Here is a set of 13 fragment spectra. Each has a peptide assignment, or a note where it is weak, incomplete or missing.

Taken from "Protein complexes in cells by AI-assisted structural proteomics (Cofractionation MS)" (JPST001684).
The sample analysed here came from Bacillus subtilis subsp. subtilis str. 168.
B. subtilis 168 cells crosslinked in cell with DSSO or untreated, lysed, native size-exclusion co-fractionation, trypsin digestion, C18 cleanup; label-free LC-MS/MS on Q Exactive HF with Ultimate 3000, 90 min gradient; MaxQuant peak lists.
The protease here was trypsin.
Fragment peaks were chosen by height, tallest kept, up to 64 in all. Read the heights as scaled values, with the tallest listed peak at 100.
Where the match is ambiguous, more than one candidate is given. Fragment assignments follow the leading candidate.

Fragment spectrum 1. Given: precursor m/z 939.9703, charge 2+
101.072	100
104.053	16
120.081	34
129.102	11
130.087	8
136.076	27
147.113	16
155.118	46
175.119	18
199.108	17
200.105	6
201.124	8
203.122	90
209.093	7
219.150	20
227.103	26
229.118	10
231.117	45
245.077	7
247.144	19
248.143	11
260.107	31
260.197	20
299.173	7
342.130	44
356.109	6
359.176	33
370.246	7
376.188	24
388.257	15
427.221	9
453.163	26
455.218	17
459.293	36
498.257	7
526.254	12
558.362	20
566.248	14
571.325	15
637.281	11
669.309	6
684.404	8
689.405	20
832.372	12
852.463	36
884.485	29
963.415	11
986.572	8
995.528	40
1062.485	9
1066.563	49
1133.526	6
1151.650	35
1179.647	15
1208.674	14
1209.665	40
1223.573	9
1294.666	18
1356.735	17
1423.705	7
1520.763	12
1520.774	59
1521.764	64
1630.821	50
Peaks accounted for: y1 +K at 147.113, y2 +L at 260.197, y3 +Q at 388.257, y4 +A at 459.293, y5 +V at 558.362, y6 +M at 689.405, y7 +Y at 852.463, y8 +E(me) at 995.528, y9 +A at 1066.563, y10 +L at 1179.647, y11 +D at 1294.666, y12 +E at 1423.705, y13 +P at 1520.763, b2 +VM at 231.117, b3 +Q at 359.176, y1-H2O at 129.102, y1-NH3 at 130.087, y3-H2O at 370.246, y14-H2O at 1630.821, a2 at 203.122, int(VAQ) at 299.173, int(PED) at 342.130, int(PEDL) at 455.218, int(PEDLA) at 526.254, int(PEDLAE(me)) at 669.309, imm Q at 101.072, imm M at 104.053, imm Y at 136.076
Putative IDs:
* VMQPEDLAE(me)YMVAQLK [90%]

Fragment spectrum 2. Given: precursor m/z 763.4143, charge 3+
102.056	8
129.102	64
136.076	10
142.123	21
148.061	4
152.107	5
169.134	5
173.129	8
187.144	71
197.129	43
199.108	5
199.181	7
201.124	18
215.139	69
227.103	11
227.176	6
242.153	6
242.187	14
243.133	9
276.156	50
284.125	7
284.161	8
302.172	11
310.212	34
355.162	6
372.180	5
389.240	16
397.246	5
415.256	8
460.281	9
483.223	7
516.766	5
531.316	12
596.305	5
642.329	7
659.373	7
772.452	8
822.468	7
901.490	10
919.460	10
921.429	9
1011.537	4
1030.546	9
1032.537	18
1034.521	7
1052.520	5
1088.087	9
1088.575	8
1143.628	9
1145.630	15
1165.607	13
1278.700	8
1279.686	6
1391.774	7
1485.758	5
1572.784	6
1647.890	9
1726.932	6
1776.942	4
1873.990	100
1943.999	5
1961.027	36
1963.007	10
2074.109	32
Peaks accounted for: y1 +E at 148.061, y2 +K at 276.156, y3 +L at 389.240, y4 +A at 460.281, y5 +A at 531.316, y6 +Q at 659.373, y7 +I at 772.452, y8 +E at 901.490, y9 +E(na) at 1052.520, y10 +L at 1165.607, y11 +L at 1278.700, y12 +L at 1391.774, y15 +GAQ at 1647.890, y16 +E at 1776.942, y17 +P at 1873.990, y18 +S at 1961.027, y19 +L at 2074.109, y20²⁺ +T at 1088.087, b2 +IT at 215.139, b4 +LS at 415.256, y9-H2O at 1034.521, y18-NH3 at 1943.999, b2-H2O at 197.129, b3-H2O at 310.212, b4-H2O at 397.246, a2 at 187.144, int(LS-CO) at 173.129, int(PE-CO) at 199.108, int(LL-CO) at 199.181, int(LS) at 201.124, int(PE) at 227.103, int(LL) at 227.176, int(LK) at 242.187, int(EI) at 243.133, int(PEG) at 284.125, int(TLS-H2O) at 284.161, int(TLS) at 302.172, int(PEGA) at 355.162, int(PEGAQ) at 483.223, int(PEGAQL) at 596.305, imm E at 102.056
Putative IDs:
* ITLSPEGAQLLLEEIQAALKE with a sodium ion in place of a proton (+21.982 Da) (unlocalised) [90%]

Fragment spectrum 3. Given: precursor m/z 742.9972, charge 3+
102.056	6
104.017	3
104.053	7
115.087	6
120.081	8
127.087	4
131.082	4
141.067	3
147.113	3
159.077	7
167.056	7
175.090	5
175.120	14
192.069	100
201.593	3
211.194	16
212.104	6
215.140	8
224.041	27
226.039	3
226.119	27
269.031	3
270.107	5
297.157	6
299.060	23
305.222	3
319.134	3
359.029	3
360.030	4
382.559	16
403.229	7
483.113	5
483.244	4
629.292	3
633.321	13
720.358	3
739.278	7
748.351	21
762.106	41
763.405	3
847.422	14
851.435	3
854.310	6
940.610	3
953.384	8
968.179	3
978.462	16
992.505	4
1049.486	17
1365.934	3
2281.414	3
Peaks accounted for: y1 +R at 175.120, y3 +LD at 403.229, y5 +TE at 633.321, y6 +D at 748.351, y7 +V at 847.422, y8 +M at 978.462, y9 +A at 1049.486, b2 +AS at 159.077, b7 at 739.278, b8 +D at 854.310, b9 +V at 953.384, y11-NH3²⁺ at 629.292, b2-H2O at 141.067, a2 at 131.082, int(PQA) at 297.157, imm E at 102.056, imm M at 104.053
Putative IDs:
* ASENAEIDVPQAMVDTELDR, carrying an aluminium ion in place of three protons (+23.958 Da) at an undetermined site [90%]

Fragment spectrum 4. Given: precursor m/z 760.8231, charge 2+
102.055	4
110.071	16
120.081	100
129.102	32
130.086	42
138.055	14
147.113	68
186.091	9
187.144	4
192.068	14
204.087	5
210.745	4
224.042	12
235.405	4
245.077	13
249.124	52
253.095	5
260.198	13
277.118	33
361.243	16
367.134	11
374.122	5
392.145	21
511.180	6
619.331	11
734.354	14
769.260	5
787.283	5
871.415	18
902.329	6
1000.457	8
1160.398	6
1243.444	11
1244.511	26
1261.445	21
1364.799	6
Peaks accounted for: y1 +K at 147.113, y2 +I at 260.198, y3 +T at 361.243, y5 +E(me)D at 619.331, y6 +D at 734.354, y7 +H at 871.415, y8 +E at 1000.457, y10 +DE at 1244.511, b2 +FE at 277.118, b3 +D at 392.145, b6 +EEH at 787.283, b7 +D at 902.329, b9 +E(me)D at 1160.398, b10 +T at 1261.445, y1-H2O at 129.102, y1-NH3 at 130.086, b10-H2O at 1243.444, a2 at 249.124, int(ED) at 245.077, int(HD) at 253.095, int(EDE) at 374.122, int(DEEH) at 511.180, imm E at 102.055, imm H at 110.071, imm F at 120.081
Putative IDs:
* FEDEEHDE(me)DTIK [60%]
* FEDEEHDED(me)TIK [30%]
The site of the modification is ambiguous.

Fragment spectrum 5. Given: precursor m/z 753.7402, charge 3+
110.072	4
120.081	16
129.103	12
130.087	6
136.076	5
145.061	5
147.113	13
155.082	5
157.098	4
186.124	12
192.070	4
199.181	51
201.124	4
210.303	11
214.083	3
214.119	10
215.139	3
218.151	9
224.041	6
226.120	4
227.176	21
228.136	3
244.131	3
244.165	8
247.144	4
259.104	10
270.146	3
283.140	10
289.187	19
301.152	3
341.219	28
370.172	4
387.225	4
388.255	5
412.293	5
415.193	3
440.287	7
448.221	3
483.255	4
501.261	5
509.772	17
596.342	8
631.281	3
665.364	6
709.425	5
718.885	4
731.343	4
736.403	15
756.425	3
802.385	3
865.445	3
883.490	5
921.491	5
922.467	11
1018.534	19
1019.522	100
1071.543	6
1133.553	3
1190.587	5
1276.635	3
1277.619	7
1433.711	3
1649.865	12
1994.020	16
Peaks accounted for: y1 +K at 147.113, y2 +A at 218.151, y3 +A at 289.187, y4 +V at 388.255, y6 +NY at 665.364, y7 +A at 736.403, y8 +Q(deam) at 865.445, y9 +G at 922.467, y10 +P at 1019.522, y11 +N at 1133.553, y12 +G at 1190.587, y13 +S at 1277.619, y15 +GV at 1433.711, b2 +II at 227.176, b3 +N at 341.219, b4 +V at 440.287, y1-H2O at 129.103, y1-NH3 at 130.087, y2-NH3 at 201.124, b6-H2O at 596.342, b7-H2O at 709.425, a2 at 199.181, a4 at 412.293, int(SG) at 145.061, int(PG) at 155.082, int(VG) at 157.098, int(NV-CO) at 186.124, int(NV) at 214.119, int(GVS-H2O) at 226.120, int(IN) at 228.136, int(GVS) at 244.131, int(SGN) at 259.104, int(NVS-H2O) at 283.140, int(NVS) at 301.152, int(VSSI) at 387.225, int(ANYV) at 448.221, imm Y at 136.076
Putative IDs:
* IINVSSIVGVSGNPGQ(deam)ANYVAAK [55%]
* IINVSSIVGVSGN(deam)PGQANYVAAK [45%]
The site of the modification is ambiguous.

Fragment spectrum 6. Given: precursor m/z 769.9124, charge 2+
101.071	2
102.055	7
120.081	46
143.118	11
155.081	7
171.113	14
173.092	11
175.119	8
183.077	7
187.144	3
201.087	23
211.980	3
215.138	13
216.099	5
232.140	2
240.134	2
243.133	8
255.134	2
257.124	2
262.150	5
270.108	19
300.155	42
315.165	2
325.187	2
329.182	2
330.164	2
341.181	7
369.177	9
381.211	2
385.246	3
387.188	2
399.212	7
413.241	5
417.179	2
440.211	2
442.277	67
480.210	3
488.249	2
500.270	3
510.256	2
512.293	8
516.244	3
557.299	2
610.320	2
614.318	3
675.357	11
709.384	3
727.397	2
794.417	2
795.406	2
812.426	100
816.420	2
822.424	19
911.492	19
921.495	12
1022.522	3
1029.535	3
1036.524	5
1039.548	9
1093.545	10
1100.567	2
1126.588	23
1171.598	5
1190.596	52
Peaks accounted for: nothing assigned
Putative IDs: no confident match

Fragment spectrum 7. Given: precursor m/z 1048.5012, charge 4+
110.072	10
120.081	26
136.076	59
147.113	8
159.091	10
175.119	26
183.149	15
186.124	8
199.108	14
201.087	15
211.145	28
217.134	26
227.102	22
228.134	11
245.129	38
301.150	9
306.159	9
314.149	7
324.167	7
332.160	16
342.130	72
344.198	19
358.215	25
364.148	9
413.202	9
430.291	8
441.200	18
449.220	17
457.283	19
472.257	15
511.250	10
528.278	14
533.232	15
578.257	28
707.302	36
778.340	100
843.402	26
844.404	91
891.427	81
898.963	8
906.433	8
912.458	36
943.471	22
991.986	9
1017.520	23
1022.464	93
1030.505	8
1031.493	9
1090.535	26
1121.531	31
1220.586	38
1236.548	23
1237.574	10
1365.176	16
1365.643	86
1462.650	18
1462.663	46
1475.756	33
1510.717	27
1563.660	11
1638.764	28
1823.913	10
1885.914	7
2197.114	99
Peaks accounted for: y1 +R at 175.119, y2 +M at 306.159, y3 +E(me) at 449.220, y4 +E at 578.257, y5 +E at 707.302, y6 +A at 778.340, y7 +L at 891.427, y8 +M at 1022.464, y9 +V at 1121.531, y10 +D at 1236.548, y12 +PE at 1462.650, b2 +GK at 186.124, b3 +D at 301.150, b5 +IN at 528.278, b17 at 1823.913, b17²⁺ at 912.458, b19²⁺ +PI at 1017.520, b20 +Y at 2197.114, b25²⁺ at 1365.176, b4-NH3²⁺ at 199.108, b5-NH3 at 511.250, b20-NH3²⁺ at 1090.535, int(PI-CO) at 183.149, int(AE) at 201.087, int(PI) at 211.145, int(PF-CO) at 217.134, int(PE) at 227.102, int(IN) at 228.134, int(PF) at 245.129, int(PFS-H2O) at 314.149, int(VSH) at 324.167, int(PFS) at 332.160, int(PED) at 342.130, int(VML) at 344.198, int(PEDV) at 441.200, int(PFSSN) at 533.232, imm H at 110.072, imm F at 120.081, imm Y at 136.076
Putative IDs:
* GKDINPEFQIGAMVSHVPIYPFSSNPEDVMLAEEE(me)MR [35%]

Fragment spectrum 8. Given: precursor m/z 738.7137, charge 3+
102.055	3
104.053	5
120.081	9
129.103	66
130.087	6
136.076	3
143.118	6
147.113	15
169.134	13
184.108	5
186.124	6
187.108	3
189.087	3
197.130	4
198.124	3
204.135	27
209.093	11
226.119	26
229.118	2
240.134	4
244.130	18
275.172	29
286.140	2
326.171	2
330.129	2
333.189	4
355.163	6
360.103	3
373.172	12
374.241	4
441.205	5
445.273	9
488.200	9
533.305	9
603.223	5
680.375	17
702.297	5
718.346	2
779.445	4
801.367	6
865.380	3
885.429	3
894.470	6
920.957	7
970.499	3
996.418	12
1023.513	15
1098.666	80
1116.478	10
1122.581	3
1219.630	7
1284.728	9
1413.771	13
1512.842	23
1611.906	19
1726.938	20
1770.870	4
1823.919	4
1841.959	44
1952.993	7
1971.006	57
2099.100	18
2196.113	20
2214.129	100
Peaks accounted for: y1 +K at 147.113, y2 +G at 204.135, y3 +A at 275.172, y4 +V at 374.241, y5 +A at 445.273, y11 at 1098.666, y13 +AD at 1284.728, y14 +E at 1413.771, y15 +V at 1512.842, y16 +V at 1611.906, y17 +D at 1726.938, y18 +D at 1841.959, y19 +E at 1971.006, y20 +K at 2099.100, b2 +DK at 244.130, b3 +E at 373.172, b4 +D at 488.200, b5 +D at 603.223, b6 +V at 702.297, b7 +V at 801.367, b10 +EAD at 1116.478, b16²⁺ at 885.429, b17²⁺ +A at 920.957, y1-H2O at 129.103, y1-NH3 at 130.087, y2-H2O at 186.124, y2-NH3 at 187.108, y19-H2O at 1952.993, b2-H2O at 226.119, b3-H2O at 355.163, precursor at 2214.129, int(VE) at 229.118, int(DDV) at 330.129, int(EDD) at 360.103, imm E at 102.055
Putative IDs:
* DKEDDVVEADIRGVVEAVAGK [90%]

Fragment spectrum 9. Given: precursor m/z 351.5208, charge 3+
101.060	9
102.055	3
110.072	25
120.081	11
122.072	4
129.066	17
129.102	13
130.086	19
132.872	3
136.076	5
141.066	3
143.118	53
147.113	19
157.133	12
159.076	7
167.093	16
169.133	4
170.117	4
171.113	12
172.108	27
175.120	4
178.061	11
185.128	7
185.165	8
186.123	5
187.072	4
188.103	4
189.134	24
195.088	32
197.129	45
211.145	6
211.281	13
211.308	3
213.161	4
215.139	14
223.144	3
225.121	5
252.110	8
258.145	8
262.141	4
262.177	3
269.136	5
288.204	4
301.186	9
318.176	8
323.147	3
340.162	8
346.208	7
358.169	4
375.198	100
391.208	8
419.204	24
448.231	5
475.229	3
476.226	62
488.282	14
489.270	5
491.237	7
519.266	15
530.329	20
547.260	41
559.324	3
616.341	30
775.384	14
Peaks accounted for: y1 +R(me) at 189.134, y2 +E at 318.176, y3 +G at 375.198, y3²⁺ at 188.103, y4 +L at 488.282, y5 +A at 559.324, y6 +G at 616.341, y1-NH3 at 172.108, y3-NH3 at 358.169, b2-H2O at 225.121, b4-H2O at 419.204, b5-H2O at 476.226, b6-H2O at 547.260, a1 at 102.055, a2 at 215.139, int(GA) at 129.066, int(IG-CO) at 143.118, int(AL-CO) at 157.133, int(GE-CO) at 159.076, int(GH-CO) at 167.093, int(IG) at 171.113, int(AL) at 185.128, int(GE) at 187.072, int(GH) at 195.088, int(GHG) at 252.110, int(GHGA) at 323.147, imm H at 110.072
Putative IDs:
* EIGHGALGER(me) [50%]
* EIGHGALGE(me)R [40%]
The site of the modification is ambiguous.

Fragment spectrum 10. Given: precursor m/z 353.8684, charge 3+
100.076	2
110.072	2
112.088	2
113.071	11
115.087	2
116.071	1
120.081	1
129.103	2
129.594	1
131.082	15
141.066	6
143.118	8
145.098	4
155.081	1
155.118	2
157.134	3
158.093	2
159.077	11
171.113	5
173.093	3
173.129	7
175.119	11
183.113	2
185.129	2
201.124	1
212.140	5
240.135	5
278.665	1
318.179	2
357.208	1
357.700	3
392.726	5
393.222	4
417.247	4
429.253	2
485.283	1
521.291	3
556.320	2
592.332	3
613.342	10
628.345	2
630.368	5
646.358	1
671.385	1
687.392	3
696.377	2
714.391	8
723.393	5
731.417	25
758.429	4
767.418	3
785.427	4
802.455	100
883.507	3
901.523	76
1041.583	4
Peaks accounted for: y1 +R at 175.119, y2 +E(me) at 318.179, y3 +V at 417.247, y5 +GR at 630.368, y6 +T at 731.417, y7 +A at 802.455, y8 +V at 901.523, b2 +GT at 159.077, y1-NH3 at 158.093, y4-NH3 at 556.320, y4-NH3²⁺ at 278.665, y5-NH3 at 613.342, y6-NH3 at 714.391, y6-H2O²⁺ at 357.208, y6-NH3²⁺ at 357.700, y7-NH3 at 785.427, y7-H2O²⁺ at 392.726, y7-NH3²⁺ at 393.222, y8-H2O at 883.507, b2-H2O at 141.066, b3-H2O at 240.135, a2 at 131.082, int(VA-CO) at 143.118, int(AT-CO) at 145.098, int(AT-H2O) at 155.081, int(VA) at 171.113, int(AT) at 173.093, int(TV-CO) at 173.129, int(TV-H2O) at 183.113, int(TV) at 201.124, imm R-NH3 at 112.088
Putative IDs:
* GTVATGRVE(me)R [90%]

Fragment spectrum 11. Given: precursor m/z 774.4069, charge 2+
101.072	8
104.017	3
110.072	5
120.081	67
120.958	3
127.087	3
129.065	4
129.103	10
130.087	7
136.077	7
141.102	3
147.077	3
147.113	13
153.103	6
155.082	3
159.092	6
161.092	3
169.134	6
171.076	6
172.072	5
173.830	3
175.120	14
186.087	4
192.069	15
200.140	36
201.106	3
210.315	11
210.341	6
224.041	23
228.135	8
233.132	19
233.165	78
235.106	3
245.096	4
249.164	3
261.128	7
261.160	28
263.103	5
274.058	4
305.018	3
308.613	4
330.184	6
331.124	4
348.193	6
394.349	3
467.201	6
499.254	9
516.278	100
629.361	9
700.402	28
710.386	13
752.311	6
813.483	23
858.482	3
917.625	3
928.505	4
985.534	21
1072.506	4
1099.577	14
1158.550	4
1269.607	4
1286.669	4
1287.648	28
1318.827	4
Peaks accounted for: y1 +R at 175.120, y4 +PTE(me) at 516.278, y5 +I at 629.361, y6 +A at 700.402, y7 +I at 813.483, y8 +D at 928.505, y9 +G at 985.534, y10 +N at 1099.577, y12 +ST at 1287.648, b2 +FI at 261.160, b3 +S at 348.193, y4-NH3 at 499.254, b3-H2O at 330.184, a2 at 233.165, int(NG) at 172.072, imm F at 120.081
Putative IDs:
* FISTNGDIAIPTE(me)R [85%]

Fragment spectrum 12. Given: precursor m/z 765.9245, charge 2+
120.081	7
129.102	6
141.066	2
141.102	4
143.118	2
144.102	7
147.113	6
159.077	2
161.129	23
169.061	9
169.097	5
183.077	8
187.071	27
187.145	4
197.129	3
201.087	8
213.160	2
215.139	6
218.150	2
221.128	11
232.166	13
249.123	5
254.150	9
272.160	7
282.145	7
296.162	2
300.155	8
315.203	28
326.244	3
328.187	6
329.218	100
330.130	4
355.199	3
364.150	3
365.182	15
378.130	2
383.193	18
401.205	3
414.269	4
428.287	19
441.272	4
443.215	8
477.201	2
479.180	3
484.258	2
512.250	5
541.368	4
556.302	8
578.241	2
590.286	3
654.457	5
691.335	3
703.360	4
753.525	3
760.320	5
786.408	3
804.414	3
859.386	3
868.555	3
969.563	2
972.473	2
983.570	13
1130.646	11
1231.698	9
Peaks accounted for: nothing assigned
Putative IDs: no confident match

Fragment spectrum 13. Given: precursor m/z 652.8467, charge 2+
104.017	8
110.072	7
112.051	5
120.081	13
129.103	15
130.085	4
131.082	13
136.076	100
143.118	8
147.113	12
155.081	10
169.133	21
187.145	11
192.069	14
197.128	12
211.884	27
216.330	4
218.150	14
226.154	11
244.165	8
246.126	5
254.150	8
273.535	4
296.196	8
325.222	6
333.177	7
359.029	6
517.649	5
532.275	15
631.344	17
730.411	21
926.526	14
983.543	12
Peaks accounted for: y1 +K at 147.113, y2 +A at 218.150, y3 +N(deam) at 333.177, y5 +AQ at 532.275, y6 +V at 631.344, y7 +V at 730.411, y9 +PV at 926.526, y10 +G at 983.543, y1-H2O at 129.103, y1-NH3 at 130.085, a2 at 131.082, int(GP) at 155.081, int(PV-CO) at 169.133, int(PV) at 197.128, int(GPV) at 254.150, int(PVV) at 296.196, imm Y at 136.076
Putative IDs:
* SAYGPVVVAQN(deam)AK [98%]